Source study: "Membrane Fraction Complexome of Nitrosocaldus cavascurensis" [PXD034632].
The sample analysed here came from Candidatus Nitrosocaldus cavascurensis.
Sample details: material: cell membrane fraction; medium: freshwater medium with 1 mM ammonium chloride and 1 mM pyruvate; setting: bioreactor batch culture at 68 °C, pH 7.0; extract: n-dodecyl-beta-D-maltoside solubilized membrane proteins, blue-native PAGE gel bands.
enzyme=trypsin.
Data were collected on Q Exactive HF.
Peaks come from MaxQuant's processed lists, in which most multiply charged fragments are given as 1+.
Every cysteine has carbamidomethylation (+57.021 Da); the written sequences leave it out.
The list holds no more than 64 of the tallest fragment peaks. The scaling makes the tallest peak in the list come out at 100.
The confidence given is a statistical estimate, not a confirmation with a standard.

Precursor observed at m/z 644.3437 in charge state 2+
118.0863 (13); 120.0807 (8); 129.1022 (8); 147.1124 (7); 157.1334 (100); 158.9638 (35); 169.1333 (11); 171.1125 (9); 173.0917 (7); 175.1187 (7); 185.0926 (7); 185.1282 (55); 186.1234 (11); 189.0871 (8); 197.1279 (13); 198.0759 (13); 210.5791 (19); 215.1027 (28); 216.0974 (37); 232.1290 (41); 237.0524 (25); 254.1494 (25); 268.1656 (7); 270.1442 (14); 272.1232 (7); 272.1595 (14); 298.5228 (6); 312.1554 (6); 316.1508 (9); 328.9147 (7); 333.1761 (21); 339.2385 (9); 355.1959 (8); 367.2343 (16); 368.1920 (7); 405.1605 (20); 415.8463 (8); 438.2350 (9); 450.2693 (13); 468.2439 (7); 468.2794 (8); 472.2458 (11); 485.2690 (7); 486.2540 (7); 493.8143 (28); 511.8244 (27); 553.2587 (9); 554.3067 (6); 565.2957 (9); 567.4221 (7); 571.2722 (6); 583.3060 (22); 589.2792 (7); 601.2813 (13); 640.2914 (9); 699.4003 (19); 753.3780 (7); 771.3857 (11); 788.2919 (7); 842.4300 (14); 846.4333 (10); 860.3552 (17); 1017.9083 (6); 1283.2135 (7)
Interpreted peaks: 118.0863: y1, 232.1290: y2, 333.1761: y3, 699.4003: y7, 185.1282: b2, 272.1595: b3, 589.2792: b6, 842.4300: b9, 215.1027: y2-NH3, 316.1508: y3-NH3, 485.2690: y5-H2O, 486.2540: y5-NH3, 254.1494: b3-H2O, 355.1959: b4-H2O, 571.2722: b6-H2O, 157.1334: a2, 312.1554: DPV internal, 367.2343: PVGL internal, 405.1605: STTD internal, 468.2794: PVGLT internal
Ranked matches:
  AISTTDPVGLTNV (near certain, 99%)
Modified residues: none
Theoretical neutral mass: 1286.6718 Da
Precursor mass error: +0.8 ppm
Backbone bonds with an ion: 7 of 12
Protein match: Putative Surface associated S-layer protein (NCAV_0187, A0A2K5AP30)
Protein's organism: Candidatus Nitrosocaldus
Neutral mass: 1286.673 Da
Stretches of unproven order: A1-I2, T4-D6, P7-G9